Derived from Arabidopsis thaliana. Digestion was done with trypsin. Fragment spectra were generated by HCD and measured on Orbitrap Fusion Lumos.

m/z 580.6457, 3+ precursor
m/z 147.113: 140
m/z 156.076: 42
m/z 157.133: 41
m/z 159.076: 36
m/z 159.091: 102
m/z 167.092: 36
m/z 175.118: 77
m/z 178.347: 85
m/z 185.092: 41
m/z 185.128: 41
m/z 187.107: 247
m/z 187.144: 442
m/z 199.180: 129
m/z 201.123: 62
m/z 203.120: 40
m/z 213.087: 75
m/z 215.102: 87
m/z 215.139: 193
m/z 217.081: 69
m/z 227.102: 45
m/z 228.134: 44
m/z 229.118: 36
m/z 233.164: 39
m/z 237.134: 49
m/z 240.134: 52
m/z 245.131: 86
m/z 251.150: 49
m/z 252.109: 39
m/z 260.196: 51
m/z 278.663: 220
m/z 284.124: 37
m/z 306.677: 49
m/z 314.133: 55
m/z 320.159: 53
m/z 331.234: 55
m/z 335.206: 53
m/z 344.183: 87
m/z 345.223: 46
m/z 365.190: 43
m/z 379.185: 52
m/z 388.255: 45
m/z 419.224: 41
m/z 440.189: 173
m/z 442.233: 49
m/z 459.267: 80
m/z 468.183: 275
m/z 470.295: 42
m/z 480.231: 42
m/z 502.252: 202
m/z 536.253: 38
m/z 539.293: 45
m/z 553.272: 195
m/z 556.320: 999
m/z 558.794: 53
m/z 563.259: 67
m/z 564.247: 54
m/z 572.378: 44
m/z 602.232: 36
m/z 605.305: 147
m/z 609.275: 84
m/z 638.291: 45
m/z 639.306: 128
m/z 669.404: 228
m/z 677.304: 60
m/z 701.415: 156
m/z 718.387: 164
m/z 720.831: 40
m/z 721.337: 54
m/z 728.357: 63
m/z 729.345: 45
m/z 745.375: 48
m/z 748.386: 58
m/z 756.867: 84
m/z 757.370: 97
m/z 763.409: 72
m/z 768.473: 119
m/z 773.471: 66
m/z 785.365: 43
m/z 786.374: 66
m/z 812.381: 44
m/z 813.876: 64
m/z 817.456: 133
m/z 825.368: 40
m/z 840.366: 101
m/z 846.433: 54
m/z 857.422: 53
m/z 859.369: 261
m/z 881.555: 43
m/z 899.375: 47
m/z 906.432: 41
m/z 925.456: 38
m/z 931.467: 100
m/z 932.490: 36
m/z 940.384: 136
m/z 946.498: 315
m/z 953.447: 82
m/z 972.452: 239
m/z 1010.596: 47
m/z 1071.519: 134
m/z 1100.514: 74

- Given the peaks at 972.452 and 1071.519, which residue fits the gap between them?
  The separation is 99.067, consistent with valine (V) at residue mass 99.068.

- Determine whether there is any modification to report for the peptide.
  Nope.

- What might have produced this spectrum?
  DVEEEKEIVLPNGIR - high

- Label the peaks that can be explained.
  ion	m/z
y1	175.118
a2	187.107
b2	215.102
y5^2	278.663
y6^2	335.206
y3	345.223
y4	459.267
int(KEIV)	470.295
y5-17	539.293
y5	556.320
b5	602.232
y6	669.404
y13^2	763.409
y7	768.473
b7	859.369
y8	881.555
b8	972.452
y9	1010.596
b9	1071.519

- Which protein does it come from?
  Peptidyl-prolyl cis-trans isomerase FKBP17-2, chloroplastic (FKBP17-2, Q9LDY5), residues 112 to 126.